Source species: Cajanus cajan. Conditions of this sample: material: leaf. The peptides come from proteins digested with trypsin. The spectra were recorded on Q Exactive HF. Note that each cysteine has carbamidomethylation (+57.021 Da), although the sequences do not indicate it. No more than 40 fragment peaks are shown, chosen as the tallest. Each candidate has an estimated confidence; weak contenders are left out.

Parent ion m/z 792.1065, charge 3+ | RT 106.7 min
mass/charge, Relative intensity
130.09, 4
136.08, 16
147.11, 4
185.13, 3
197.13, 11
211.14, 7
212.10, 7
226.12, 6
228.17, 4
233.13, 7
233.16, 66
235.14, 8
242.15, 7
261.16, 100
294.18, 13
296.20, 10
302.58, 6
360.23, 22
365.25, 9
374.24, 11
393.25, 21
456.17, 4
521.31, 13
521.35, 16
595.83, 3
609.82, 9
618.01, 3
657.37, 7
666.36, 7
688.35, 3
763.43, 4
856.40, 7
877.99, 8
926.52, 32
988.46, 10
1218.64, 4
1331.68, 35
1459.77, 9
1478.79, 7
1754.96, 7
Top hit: LFVYPPVVKPDQDIEIFLNK - 98%
Theoretical neutral mass: 2373.2984 Da; Explained intensity: 78%; Bonds covered: 10 of 19; Source protein: starch synthase (KK1_017328, A0A151T6W8); Location: 184-203; Stretches of unproven order: L1-F2, P6-V8, P10-I14, E15-I16, L18-N19
Annotation: 261.16 = b2, 233.16 = a2, 1331.68 = y11, 926.52 = y16^2, 360.23 = b3, 393.25 = internal PPVV, 136.08 = imm. Y, 521.35 = internal PPVVK, 294.18 = internal PPV, 521.31 = y4, 197.13 = internal PV, 374.24 = y3, 296.20 = internal PVV, 1459.77 = y12, 877.99 = y15^2, 1754.96 = y15, 147.11 = y1, 456.17 = internal PDQD, 228.17 = internal VK, 763.43 = y6, 130.09 = y1-NH3